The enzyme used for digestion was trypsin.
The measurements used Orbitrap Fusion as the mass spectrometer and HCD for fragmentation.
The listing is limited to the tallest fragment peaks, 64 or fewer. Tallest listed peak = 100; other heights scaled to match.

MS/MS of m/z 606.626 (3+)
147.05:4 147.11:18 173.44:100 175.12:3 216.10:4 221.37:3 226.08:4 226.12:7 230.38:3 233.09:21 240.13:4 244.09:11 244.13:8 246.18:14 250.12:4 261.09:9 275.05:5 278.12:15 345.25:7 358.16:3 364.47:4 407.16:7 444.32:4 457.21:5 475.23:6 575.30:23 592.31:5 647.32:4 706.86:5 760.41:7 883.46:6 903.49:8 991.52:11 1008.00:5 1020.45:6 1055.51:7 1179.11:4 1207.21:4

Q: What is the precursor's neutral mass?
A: 1816.856 Da, where the mass equals 3 times (m/z − 1.00728).

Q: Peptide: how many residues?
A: It contains 15 residues.

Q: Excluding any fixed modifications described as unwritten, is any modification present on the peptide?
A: Yes. What should be reported: oxidation on M10.

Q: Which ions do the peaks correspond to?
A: 147.11 = y1 | 246.18 = y2 | 250.12 = a2 | 261.09 = b2-NH3 | 278.12 = b2 | 345.25 = y3 | 407.16 = b3 | 444.32 = y4 | 592.31 = y10++ | 883.46 = y7 | 1055.51 = y9

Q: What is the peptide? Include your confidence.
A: YNEIDKGDYM(ox)EVVVK
Assignment confidence: 99%

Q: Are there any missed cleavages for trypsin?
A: It contains 1, located after K6.